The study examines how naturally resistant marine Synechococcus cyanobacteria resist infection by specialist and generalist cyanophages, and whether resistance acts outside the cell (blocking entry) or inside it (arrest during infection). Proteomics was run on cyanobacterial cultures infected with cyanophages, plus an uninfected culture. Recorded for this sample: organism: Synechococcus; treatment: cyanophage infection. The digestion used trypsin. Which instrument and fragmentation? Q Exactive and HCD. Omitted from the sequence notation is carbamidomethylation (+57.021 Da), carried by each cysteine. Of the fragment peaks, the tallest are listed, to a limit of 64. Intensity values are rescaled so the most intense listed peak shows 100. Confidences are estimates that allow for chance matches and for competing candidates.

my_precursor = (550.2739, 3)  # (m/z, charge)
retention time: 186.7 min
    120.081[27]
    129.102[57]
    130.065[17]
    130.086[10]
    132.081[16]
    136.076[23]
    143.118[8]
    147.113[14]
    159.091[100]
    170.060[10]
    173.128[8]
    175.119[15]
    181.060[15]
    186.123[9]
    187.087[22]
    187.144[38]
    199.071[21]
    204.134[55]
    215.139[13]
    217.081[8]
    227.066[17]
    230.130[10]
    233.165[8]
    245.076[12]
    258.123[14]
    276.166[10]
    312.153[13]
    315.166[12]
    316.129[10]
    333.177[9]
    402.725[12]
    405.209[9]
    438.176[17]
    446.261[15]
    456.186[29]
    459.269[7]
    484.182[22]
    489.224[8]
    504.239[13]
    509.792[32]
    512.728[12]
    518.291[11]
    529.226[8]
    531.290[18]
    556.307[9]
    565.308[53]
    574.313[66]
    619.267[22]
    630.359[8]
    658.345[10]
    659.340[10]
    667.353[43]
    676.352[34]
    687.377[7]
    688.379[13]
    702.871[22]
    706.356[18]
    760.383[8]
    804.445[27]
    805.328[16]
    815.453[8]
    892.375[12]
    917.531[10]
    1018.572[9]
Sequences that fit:
- EDAWETLKTELEGK (99%)
Modifications: none
Calculated mass: 1647.7992 Da
Precursor error: +0.4 ppm
Matched intensity: 62%
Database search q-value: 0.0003
Order not fixed by the main ion series: T9-E10
Fragment matches: {"y1-H2O": 129.102, "y1-NH3": 130.086, "y1": 147.113, "immonium W": 159.091, "y2-H2O": 186.123, "internal TL-CO": 187.144, "y2": 204.134, "internal TL": 215.139, "a2": 217.081, "b2-H2O": 227.066, "internal AW-CO": 230.130, "b2": 245.076, "internal AW": 258.123, "y3-H2O": 315.166, "internal WE": 316.129, "y3": 333.177, "y7^2": 402.725, "y4": 446.261, "y8^2": 459.269, "b4-H2O": 484.182, "y9^2": 509.792, "y10-H2O^2": 565.308, "y10^2": 574.313, "y6-H2O": 658.345, "y11^2": 667.353, "y6": 676.352, "y12^2": 702.871, "y13^2": 760.383, "y7": 804.445, "y8": 917.531, "y9": 1018.572}